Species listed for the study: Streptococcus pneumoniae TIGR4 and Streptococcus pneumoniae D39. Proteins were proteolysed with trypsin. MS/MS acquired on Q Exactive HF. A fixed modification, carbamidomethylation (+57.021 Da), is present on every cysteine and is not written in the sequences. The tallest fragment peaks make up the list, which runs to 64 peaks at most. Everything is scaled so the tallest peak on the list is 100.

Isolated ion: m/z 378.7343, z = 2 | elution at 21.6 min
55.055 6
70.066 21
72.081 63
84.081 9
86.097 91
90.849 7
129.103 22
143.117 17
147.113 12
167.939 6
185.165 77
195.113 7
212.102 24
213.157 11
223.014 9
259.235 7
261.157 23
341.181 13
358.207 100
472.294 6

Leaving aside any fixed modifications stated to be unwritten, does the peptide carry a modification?
Negative.

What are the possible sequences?
* VISVPNK, strong, 85%

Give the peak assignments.
147.113 -> y1, 261.157 -> y2, 358.207 -> y3, 213.157 -> b2, 129.103 -> y1-H2O, 341.181 -> y3-NH3, 185.165 -> a2, 212.102 -> internal PN, 70.066 -> Imm-P, 72.081 -> Imm-V, 84.081 -> Imm-K-NH3, 86.097 -> Imm-L/I

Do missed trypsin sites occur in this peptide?
Count: 0.

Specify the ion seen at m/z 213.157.
What appears at m/z 213.157 is b2, namely the first 2 residues (VI), charge 1+.

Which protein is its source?
Leucine--tRNA ligase (leuS, Q04MJ2, Streptococcus pneumoniae), residues 820 to 826.

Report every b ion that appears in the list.
b2.